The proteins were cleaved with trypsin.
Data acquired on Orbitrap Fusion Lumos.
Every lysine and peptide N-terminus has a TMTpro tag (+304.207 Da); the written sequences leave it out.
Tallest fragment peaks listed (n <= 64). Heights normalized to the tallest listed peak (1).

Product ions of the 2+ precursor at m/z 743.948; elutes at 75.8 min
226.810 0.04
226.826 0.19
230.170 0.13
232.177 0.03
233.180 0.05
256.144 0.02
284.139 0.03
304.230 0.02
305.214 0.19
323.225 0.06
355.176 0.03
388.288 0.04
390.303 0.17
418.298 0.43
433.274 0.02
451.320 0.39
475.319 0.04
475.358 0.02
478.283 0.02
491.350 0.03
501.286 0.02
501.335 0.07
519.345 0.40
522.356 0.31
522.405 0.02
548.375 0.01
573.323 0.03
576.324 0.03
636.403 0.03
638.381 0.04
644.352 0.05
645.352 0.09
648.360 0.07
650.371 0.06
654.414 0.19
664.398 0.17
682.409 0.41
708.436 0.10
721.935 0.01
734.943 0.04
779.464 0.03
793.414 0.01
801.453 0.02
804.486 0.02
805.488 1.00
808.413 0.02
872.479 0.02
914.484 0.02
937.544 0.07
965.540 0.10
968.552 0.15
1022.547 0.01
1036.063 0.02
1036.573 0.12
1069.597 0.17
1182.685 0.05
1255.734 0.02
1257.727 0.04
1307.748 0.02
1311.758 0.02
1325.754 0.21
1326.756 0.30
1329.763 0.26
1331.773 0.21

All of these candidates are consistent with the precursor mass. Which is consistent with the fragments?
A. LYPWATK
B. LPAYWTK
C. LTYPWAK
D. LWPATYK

Answer: C (LTYPWAK). The b and y ion matches total 4 for A, 4 for B, 12 for C and 4 for D.

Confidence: 99%
Matched peaks:
ion	m/z
y1+	451.32
y2+	522.36
y3+	708.44
y4+	805.49
y5+	968.55
y6+	1069.60
b1+	418.30
b2+	519.35
b3+	682.41
b4+	779.46
b5+	965.54
b6+	1036.57
b2-H2O+	501.34
b3-H2O+	664.40
a1+	390.30
a2+	491.35
a3+	654.41
a5+	937.54
precursor-H2O++	734.94
PW-CO internal	256.14
PW internal	284.14
PWA internal	355.18
tag ion	305.21